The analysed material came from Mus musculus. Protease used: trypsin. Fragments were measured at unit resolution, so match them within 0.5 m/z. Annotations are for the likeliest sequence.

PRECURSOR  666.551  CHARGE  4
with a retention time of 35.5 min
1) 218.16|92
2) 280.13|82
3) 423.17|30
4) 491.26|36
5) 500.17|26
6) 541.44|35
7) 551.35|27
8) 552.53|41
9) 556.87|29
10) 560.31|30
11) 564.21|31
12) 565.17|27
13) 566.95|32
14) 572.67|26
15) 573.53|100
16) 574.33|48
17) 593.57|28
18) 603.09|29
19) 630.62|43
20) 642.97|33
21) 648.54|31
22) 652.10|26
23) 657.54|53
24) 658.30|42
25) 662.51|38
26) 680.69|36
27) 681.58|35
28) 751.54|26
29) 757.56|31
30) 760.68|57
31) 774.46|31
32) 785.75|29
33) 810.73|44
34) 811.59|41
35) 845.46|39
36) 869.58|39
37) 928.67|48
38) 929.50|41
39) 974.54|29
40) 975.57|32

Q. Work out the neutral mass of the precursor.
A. Multiplying (m/z − 1.00728) by 4 gives a neutral mass of 2662.175 Da.

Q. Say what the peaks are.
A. 218.16 (y2 +AK) | 491.26 (y5 +SAD) | 680.69 (y12++) | 760.68 (y13++ +C(cam)) | 810.73 (y14++ +T) | 603.09 (y16+++ +AN) | 423.17 (b3 +C(cam)FD) | 551.35 (b4 +K) | 572.67 (b9++) | 974.54 (y17-H2O++) | 280.13 (a2) | 751.54 (y13-H2O++ or b12-NH3++)

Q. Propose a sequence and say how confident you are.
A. C(cam)FDKFC(cam)ANTC(cam)VDC(cam)RKPISADAK
Reliability: 99%
Lower-ranked matches: none

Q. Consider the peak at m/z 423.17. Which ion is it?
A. The peak at m/z 423.17 belongs to b3, i.e. the first 3 residues (CFD), charge 1+.

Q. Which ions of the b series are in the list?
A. b3, b4 and b9.